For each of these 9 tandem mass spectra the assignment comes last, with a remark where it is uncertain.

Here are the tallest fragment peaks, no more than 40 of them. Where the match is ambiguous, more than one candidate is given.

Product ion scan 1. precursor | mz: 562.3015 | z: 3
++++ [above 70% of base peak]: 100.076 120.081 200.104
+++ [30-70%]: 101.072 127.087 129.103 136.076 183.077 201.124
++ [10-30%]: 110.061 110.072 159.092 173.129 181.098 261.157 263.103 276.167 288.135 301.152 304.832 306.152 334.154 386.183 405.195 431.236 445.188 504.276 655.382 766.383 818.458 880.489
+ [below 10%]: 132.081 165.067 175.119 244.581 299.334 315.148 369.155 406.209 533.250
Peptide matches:
- RITVQGYVFDVETR isolated at M+2	75%
Peak assignments: 175.119 is y1, 276.167 is y2, 504.276 is y4, 766.383 is y6, 655.382 is b6, 818.458 is b7, 301.152 is y5-H2O 2+, 127.087 is b2-NH3 2+, 101.072 is imm. Q, 120.081 is imm. F, 136.076 is imm. Y

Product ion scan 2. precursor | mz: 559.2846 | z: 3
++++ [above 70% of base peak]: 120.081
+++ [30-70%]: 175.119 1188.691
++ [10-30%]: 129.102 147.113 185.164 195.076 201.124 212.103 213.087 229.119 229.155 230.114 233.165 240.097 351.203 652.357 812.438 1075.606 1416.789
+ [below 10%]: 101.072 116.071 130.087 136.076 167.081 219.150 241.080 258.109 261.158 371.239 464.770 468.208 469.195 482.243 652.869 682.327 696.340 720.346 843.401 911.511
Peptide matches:
- YKEDIALFAE[Methyl]MGFK	40%
Peak assignments: 147.113 is y1, 351.203 is y3, 482.243 is y4, 696.340 is y6, 843.401 is y7, 129.102 is y1-H2O, 130.087 is y1-NH3, 120.081 is imm. F, 136.076 is imm. Y

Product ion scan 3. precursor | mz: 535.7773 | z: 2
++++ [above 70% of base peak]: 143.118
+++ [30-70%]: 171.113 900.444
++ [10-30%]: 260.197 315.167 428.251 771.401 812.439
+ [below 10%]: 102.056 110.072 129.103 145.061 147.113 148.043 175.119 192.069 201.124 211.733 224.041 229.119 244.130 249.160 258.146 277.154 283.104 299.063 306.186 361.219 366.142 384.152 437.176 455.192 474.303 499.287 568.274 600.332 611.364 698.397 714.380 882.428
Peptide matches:
- AVEGNTALAN[Ammonia-loss]K	75%
Peak assignments: 147.113 is y1, 244.130 is y2, 315.167 is y3, 428.251 is y4, 499.287 is y5, 600.332 is y6, 714.380 is y7, 771.401 is y8, 900.444 is y9, 171.113 is b2, 129.103 is y1-H2O, 882.428 is y9-H2O, 143.118 is a2, 201.124 is VE-CO internal, 229.119 is VE internal, 102.056 is imm. E

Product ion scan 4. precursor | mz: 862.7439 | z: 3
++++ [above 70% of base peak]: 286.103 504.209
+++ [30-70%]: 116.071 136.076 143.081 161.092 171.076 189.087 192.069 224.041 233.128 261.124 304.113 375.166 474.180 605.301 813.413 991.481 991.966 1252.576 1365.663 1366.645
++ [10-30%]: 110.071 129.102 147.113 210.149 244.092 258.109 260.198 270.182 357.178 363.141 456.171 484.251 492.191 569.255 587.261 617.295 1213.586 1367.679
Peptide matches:
- STSDTIPYNEILN[Ammonia-loss]DNISLEHEAK	20%
- STSDTIPYNEILNDN[Ammonia-loss]ISLEHEAK	20%
The doubt is over which residue is modified.
Peak assignments, taking the likeliest candidate: 147.113 is y1, 484.251 is y4, 813.413 is y7, 1252.576 is y11, 1365.663 is y12, 991.481 is y17 2+, 189.087 is b2, 492.191 is b5, 129.102 is y1-H2O, 171.076 is b2-H2O, 258.109 is b3-H2O, 474.180 is b5-H2O, 587.261 is b6-H2O, 161.092 is a2, 286.103 is TSD-H2O internal, 304.113 is TSD internal, 357.178 is NEI internal, 375.166 is PYN internal, 504.209 is PYNE internal, 617.295 is PYNEI internal, 110.071 is imm. H, 136.076 is imm. Y

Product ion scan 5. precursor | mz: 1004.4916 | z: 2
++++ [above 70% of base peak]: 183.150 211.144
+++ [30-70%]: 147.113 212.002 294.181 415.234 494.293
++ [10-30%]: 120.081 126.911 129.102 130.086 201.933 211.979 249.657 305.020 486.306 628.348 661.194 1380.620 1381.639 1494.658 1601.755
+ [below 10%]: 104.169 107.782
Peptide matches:
- PLFGVNGSGM[+15.9949]HC[+71.0371]NLSLFK	85%
Peak assignments: 147.113 is y1, 294.181 is y2, 494.293 is y4, 1380.620 is y12, 1494.658 is y13, 211.144 is b2, 415.234 is b4, 628.348 is b6, 129.102 is y1-H2O, 130.086 is y1-NH3, 183.150 is a2, 120.081 is imm. F

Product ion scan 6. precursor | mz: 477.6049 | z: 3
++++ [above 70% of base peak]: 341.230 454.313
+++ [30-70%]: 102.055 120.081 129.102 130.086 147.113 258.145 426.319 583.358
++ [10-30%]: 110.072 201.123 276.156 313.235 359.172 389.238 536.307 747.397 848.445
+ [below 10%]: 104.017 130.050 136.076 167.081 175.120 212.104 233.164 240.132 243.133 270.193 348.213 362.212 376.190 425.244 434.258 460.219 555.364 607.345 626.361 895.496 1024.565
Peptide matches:
- RLALETGT[Dehydrated]AFIEK	65%
- RLALET[Dehydrated]GTAFIEK	20%
The doubt is over which residue is modified.
Peak assignments, taking the likeliest candidate: 147.113 is y1, 276.156 is y2, 389.238 is y3, 536.307 is y4, 607.345 is y5, 747.397 is y7, 848.445 is y8, 270.193 is b2, 341.230 is b3, 454.313 is b4, 583.358 is b5, 895.496 is b9, 129.102 is y1-H2O, 130.086 is y1-NH3, 258.145 is y2-H2O, 362.212 is b7-H2O 2+, 1024.565 is b10-H2O, 313.235 is a3, 426.319 is a4, 555.364 is a5, 212.104 is GT[Dehydrated]A internal, 243.133 is LE internal, 359.172 is GT[Dehydrated]AF internal, 102.055 is imm. E, 120.081 is imm. F

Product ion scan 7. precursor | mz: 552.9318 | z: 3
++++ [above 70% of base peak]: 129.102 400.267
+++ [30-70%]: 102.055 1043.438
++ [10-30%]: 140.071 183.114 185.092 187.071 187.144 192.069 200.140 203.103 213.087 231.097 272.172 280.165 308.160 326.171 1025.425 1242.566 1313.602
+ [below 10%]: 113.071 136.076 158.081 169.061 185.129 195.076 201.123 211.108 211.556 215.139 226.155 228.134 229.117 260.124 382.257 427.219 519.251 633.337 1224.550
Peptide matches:
- ETLAAKPDEYDPRK and an aluminium ion in place of three protons (+23.958 Da), position not fixed by the fragments	40%
Peak assignments: 400.267 is y3, 1043.438 is y8, 1242.566 is y10, 1313.602 is y11, 231.097 is b2, 129.102 is y1-H2O, 382.257 is y3-H2O, 1025.425 is y8-H2O, 1224.550 is y10-H2O, 213.087 is b2-H2O, 326.171 is b3-H2O, 102.055 is a1, 203.103 is a2, 185.129 is LA internal, 187.144 is TL-CO internal, 200.140 is AK internal, 215.139 is TL internal, 226.155 is KP internal, 136.076 is imm. Y

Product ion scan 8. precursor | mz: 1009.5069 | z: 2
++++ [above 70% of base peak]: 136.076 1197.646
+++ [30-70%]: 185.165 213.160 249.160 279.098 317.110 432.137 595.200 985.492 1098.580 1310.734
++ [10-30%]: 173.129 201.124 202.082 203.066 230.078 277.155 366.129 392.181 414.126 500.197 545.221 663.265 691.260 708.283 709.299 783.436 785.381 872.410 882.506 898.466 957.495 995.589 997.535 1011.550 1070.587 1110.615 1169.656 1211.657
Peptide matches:
- LIVLYDSNDISLD[Dehydrated]GDLDR	10%
- LIVLYDSNDISLDGD[Dehydrated]LDR	10%
- LIVLYDSNDISLDGDLD[Dehydrated]R	10%
The doubt is over which residue is modified.
Peak assignments, taking the likeliest candidate: 785.381 is y7, 872.410 is y8, 985.492 is y9, 136.076 is imm. Y

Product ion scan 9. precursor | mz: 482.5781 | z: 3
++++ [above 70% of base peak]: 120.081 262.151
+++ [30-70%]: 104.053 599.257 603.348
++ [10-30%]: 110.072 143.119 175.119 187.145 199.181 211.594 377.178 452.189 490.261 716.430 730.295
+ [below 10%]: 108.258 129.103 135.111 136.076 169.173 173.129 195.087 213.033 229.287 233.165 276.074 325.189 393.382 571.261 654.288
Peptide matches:
- HGE[Methyl]NFMILLDSR	85%
Peak assignments: 175.119 is y1, 262.151 is y2, 377.178 is y3, 490.261 is y4, 603.348 is y5, 716.430 is y6, 195.087 is b2, 452.189 is b4, 599.257 is b5, 730.295 is b6, 571.261 is a5, 104.053 is imm. M, 110.072 is imm. H, 120.081 is imm. F

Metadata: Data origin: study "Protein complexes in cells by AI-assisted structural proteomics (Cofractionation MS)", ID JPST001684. The sample analysed here came from Bacillus subtilis subsp. subtilis str. 168. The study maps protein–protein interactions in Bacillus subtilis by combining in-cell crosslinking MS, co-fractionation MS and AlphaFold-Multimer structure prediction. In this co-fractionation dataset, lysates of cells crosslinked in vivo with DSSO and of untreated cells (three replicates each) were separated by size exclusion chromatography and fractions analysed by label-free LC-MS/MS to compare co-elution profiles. Protease: trypsin. Acquired on Q Exactive.